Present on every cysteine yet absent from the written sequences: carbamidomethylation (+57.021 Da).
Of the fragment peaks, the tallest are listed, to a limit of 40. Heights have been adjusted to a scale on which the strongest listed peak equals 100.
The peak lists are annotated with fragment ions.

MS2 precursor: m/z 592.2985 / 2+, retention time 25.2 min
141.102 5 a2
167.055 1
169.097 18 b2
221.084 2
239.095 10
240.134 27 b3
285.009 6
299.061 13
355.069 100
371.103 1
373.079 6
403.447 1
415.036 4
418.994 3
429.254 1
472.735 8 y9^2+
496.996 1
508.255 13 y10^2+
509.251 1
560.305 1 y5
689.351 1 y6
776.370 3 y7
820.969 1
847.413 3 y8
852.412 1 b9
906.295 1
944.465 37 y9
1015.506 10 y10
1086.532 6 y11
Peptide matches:
- PAAPASEVEGQK	99%
PTMs: none | Calculated monoisotopic mass: 1182.5881 Da | Precursor error: -4.7 ppm

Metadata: Sample origin: Homo sapiens. Fragmentation: HCD.